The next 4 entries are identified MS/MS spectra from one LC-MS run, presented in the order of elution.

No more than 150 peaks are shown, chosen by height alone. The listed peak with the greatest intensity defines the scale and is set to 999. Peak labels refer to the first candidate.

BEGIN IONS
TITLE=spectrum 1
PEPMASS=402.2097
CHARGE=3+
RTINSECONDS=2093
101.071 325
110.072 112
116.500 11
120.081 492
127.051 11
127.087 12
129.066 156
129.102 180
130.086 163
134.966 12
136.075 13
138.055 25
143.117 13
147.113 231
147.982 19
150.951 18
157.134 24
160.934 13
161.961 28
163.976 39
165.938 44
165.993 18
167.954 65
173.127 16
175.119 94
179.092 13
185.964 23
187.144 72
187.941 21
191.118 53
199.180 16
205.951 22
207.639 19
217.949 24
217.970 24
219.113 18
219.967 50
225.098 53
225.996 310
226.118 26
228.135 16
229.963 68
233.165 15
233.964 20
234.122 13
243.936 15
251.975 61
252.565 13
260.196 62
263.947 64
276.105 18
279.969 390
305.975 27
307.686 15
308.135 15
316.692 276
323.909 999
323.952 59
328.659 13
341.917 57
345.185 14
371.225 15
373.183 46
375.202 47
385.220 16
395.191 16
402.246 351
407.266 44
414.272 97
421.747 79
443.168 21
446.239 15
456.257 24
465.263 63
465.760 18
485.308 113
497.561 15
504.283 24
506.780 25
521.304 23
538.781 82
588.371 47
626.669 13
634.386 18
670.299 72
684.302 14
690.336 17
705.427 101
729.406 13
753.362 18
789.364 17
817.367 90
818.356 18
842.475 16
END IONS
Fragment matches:
147.11,y1 +K
260.20,y2 +I
407.27,y3 +F
521.30,y4 +N
634.39,y5 +L
705.43,y6 +A
842.48,y7 +H
421.75,y7²⁺
465.26,y8²⁺ +S
538.78,y9²⁺ +M[+15.9949]
129.07,b2 +GA
276.11,b3 +M[+15.9949]
684.30,b7
129.10,y1-H2O
130.09,y1-NH3
504.28,y4-NH3
456.26,y8-H2O²⁺
506.78,y9-CH4SO²⁺
101.07,a2
375.20,int LNF
443.17,int AM[+15.9949]SH
446.24,int ALNF
110.07,immonium H
120.08,immonium F
Leading candidate: GAM[+15.9949]SHALNFIK (confident)
Modified residues: oxidation on M3; Bonds covered: 9 of 10; Neutral mass: 1203.607 Da; Order not shown by the fragments: G1-A2

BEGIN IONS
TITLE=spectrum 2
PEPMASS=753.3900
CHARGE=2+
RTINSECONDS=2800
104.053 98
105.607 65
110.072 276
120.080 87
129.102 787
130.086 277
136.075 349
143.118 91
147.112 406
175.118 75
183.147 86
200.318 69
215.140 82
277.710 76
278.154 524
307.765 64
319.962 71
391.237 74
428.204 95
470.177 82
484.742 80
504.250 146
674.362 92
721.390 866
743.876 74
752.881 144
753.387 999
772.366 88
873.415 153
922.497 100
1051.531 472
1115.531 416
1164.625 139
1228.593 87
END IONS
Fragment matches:
147.11,y1 +K
278.15,y2 +M
391.24,y3 +I
772.37,b6
873.42,b7 +T
1115.53,b9 +LE
129.10,y1-H2O
130.09,y1-NH3
428.20,b7-H2O²⁺
922.50,b8-CH4SO
484.74,b8-H2O²⁺
1164.63,b10-CH4SO
721.39,precursor-CH4SO²⁺
753.39,precursor²⁺
104.05,immonium M
Leading candidate: RM[+15.9949]PELETLEIMK (fairly confident)
Modified residues: oxidation on M2; Bonds covered: 5 of 11; Neutral mass: 1504.765 Da; Order not shown by the fragments: R1-E6, L8-E9

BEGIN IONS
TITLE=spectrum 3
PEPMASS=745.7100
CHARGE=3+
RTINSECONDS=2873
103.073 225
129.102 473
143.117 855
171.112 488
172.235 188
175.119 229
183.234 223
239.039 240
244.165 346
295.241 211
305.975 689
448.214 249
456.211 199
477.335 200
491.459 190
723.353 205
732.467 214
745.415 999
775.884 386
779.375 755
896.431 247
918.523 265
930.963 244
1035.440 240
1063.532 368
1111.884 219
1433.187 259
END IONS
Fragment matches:
244.17,y2 +PK
779.38,y7
1063.53,y10 +GVQ
775.88,y14²⁺
171.11,b2 +GI
129.10,y1-H2O
143.12,a2
448.21,int DFKG
Leading candidate: GILGSQEPDFKGVQPYAGM[+15.9949]PK (fairly confident)
Modified residues: oxidation on M19; Bonds covered: 5 of 20; Neutral mass: 2234.108 Da; Order not shown by the fragments: G1-I2, L3-E7, P8-K11, G12-Q14, P15-M19, P20-K21

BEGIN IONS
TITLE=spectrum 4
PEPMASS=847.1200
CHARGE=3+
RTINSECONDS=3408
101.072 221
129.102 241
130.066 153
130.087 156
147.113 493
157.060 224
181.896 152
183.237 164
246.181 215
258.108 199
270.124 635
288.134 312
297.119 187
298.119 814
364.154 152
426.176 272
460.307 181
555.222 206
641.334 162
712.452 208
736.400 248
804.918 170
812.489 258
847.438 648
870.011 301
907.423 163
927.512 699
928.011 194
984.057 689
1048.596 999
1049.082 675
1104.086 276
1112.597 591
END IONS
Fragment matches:
147.11,y1 +K
246.18,y2 +V
460.31,y4 +TL
712.45,y12²⁺
812.49,y14²⁺ +AE
870.01,y15²⁺ +D
927.51,y16²⁺ +D
984.06,y17²⁺ +L
1048.60,y18²⁺ +E
1112.60,y19²⁺ +Q
129.10,y1-H2O
130.09,y1-NH3
1104.09,y19-NH3²⁺
298.12,b2-H2O
426.18,b3-H2O
555.22,b4-H2O
288.13,a2
258.11,int QE
101.07,immonium Q
928.01,y16²⁺ 13C
Leading candidate: EWQELDDAEKVQREPLLTLVK (confident)
Modified residues: none; Bonds covered: 10 of 20; Neutral mass: 2538.338 Da; Order not shown by the fragments: E1-W2, A8-E9, K10-L17, T18-L19

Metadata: Taxon: Homo sapiens. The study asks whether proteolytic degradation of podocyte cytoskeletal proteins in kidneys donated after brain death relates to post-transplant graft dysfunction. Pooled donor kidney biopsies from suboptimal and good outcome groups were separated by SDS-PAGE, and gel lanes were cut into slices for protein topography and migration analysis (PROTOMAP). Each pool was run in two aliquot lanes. Sample details: run type: fraction series; material: kidney cortex biopsy, pooled; fraction: gel slice 08. Digest: trypsin. Instrument used: Q Exactive HF.